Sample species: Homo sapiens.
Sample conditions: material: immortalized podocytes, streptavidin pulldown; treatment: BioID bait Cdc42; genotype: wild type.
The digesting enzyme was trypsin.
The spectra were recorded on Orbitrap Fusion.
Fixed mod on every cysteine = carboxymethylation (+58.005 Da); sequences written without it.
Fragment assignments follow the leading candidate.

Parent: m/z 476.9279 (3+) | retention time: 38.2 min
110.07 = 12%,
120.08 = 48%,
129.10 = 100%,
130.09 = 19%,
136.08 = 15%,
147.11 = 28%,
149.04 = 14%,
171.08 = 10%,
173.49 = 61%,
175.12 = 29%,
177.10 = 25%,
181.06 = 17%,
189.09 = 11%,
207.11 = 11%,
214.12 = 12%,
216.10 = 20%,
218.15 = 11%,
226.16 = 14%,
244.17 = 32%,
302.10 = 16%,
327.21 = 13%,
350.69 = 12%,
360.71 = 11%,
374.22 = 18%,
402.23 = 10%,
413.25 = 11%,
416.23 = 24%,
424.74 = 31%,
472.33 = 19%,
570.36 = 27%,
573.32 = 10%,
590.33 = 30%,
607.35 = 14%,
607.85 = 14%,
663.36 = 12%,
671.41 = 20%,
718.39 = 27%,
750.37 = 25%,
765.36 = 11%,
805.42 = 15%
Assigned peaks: 147.11 -> y1 +K | 244.17 -> y2 +P | 570.36 -> y5 +PTK | 671.41 -> y6 +T | 607.35 -> y11(2+) | 216.10 -> b2 +SQ | 129.10 -> y1-18 | 130.09 -> y1-17 | 226.16 -> y2-18 | 327.21 -> y6-18(2+) | 302.10 -> int. DAD | 607.85 -> y11(2+) isotope
Putative IDs:
- SQDADLKTPTKPK (strong, 90%)
Modified residues: none
Monoisotopic mass: 1427.7620 Da
Explained intensity: 37%
Bonds covered: 5 of 12
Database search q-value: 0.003
Protein: Ankycorbin (RAI14, Q9P0K7)
Position in protein: 242-254
Protein's organism: Homo sapiens
Measured neutral mass: 1427.762 Da
Order taken from the database: S1-Q2, D3-K7, P9-K11